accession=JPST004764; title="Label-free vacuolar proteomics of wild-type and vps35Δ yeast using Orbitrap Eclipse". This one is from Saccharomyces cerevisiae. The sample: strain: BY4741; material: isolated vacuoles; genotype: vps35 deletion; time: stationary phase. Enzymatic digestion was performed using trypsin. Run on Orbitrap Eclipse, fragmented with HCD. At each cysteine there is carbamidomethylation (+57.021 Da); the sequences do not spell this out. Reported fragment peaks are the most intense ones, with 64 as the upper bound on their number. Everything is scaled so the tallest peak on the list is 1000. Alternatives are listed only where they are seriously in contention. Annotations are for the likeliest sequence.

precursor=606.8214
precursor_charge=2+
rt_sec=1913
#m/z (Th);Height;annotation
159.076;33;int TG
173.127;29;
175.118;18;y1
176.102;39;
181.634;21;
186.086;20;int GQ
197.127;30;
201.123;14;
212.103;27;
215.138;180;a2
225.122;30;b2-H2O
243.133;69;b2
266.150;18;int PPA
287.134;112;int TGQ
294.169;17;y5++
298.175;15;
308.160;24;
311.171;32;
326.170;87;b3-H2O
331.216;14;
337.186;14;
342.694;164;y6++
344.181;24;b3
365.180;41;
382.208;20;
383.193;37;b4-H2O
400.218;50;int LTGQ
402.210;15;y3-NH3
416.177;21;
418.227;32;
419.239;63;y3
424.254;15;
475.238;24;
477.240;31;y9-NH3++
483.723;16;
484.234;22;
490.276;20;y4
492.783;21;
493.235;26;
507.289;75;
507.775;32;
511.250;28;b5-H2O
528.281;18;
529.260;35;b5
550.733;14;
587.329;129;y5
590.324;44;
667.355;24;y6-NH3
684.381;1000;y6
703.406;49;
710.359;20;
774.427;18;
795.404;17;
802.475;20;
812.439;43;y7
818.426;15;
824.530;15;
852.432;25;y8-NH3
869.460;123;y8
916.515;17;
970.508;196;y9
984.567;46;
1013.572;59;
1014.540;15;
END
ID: ELTGQPPAPFR
Confidence: high
Mods: none; Error: -1.3 ppm; Source protein: Transcriptional regulatory protein SDS3 (SDS3, P40505); Residues: 313-323; Protein's organism: Saccharomyces cerevisiae; Neutral mass: 1211.628 Da; Order taken from the database: E1-L2, P9-F10
Likely interfering peptide: TVPNVIIGGTSR (2+), giving b2 201.12, b3 298.18, y6 590.32, y7 703.41, y8 802.48, y9 916.52, y10 1013.57